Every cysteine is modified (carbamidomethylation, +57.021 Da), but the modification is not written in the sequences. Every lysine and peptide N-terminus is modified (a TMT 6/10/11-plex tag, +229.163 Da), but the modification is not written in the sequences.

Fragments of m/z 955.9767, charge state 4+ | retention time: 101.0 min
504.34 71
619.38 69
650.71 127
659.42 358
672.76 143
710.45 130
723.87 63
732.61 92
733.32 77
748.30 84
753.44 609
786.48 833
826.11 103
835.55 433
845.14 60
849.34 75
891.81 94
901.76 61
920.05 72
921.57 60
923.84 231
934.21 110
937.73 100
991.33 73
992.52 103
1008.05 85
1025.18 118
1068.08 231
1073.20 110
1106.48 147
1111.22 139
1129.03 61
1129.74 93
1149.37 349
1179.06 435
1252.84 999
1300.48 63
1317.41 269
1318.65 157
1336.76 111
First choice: EQHTEDTVKDCVDIEVFPAGENTEDQK
ID confidence: 90%
Could also be: none close
Mods: only the fixed ones | Formula: C154[13C]12H261N38[15N]3O59S | Monoisotopic mass: 3819.8718 Da | Precursor error: +1.6 ppm | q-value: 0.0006 | Order not shown by the fragments: E1-C11, V12-D13, P18-A19, G20-N22, Q26-K27
Peak annotations:
b17 2+: 1252.84
b16 3+: 786.48
b15 3+: 753.44
b16 2+: 1179.06
b17 3+: 835.55
y10 2+: 659.42
y8 or b26 3+: 1149.37
y10: 1317.41
b13 3+: 672.76
b14 3+: 710.45
b23 3+: 1025.18
b19 2+: 1336.76
b19 3+: 891.81
b15 2+: 1129.74
y4: 748.30
y5: 849.34
y2: 504.34
y3: 619.38
y10-NH3: 1300.48
b11 2+: 901.76

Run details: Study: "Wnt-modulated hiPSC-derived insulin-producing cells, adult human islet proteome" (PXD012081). Material from Homo sapiens was analysed. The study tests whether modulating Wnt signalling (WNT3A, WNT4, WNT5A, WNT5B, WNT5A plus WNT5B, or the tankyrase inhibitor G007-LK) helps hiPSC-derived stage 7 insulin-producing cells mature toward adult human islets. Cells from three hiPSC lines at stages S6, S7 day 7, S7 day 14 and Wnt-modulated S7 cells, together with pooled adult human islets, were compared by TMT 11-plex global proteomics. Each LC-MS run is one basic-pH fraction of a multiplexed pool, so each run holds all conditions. The sample: run type: fraction series; material: hiPSC-derived pancreatic endocrine cells and adult pancreatic islets (mixed in TMT pool); extract: basic pH reversed-phase peptide fraction. Cleaved with trypsin. MS/MS on Orbitrap Fusion, fragmentation by CID. Fragment tolerance: 0.5 m/z.